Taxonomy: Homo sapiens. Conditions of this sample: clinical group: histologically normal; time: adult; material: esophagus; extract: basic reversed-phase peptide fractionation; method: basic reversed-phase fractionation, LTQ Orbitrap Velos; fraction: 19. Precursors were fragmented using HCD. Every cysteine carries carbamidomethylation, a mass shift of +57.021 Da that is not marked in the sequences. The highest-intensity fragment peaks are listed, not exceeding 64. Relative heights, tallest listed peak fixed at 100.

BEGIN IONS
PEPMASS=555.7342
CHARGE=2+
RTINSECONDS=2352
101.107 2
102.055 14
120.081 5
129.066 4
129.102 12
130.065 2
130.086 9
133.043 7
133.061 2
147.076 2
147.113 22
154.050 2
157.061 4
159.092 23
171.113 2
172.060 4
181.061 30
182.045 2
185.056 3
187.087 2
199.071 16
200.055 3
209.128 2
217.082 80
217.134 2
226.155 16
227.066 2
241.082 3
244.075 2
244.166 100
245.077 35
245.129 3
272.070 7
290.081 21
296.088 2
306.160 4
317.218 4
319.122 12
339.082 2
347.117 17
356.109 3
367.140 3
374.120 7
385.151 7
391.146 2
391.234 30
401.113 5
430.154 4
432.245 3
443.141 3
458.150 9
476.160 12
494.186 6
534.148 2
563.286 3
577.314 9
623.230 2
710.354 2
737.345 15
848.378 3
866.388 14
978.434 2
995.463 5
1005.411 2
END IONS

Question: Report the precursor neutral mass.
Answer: The neutral mass is 1109.454 Da, from (m/z − 1.00728) × 2.

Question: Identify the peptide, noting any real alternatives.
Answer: DEECWFPK
Match confidence: very high
Close rivals: none

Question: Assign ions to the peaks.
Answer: 101.11 imm K; 102.06 imm E; 120.08 imm F; 129.10 y1-H2O; 130.09 y1-NH3; 133.04 imm C(cam); 147.11 y1; 159.09 imm W; 217.08 a2; 217.13 internal FP-CO; 226.16 y2-H2O; 227.07 b2-H2O; 244.17 y2; 245.08 b2; 245.13 internal FP; 272.07 internal EC-H2O; 290.08 internal EC; 319.12 internal CW-CO; 347.12 internal CW; 356.11 b3-H2O; 374.12 b3; 391.23 y3; 458.15 internal ECW-H2O; 476.16 internal ECW; 494.19 internal CWF; 534.15 b4; 577.31 y4; 623.23 internal ECWF; 737.35 y5; 848.38 y6-H2O; 866.39 y6

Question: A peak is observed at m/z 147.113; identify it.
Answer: You are looking at y1 at m/z 147.113, which corresponds to the last residue (K), charge 1+.

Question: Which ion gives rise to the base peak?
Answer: At m/z 244.166 the ion is y2, which denotes the last 2 residues (PK), charge 1+.

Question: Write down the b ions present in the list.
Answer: b2, b3 and b4.

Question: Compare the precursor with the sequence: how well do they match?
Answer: Taking 555.7317 as the calculated m/z, the error equals +4.5 ppm.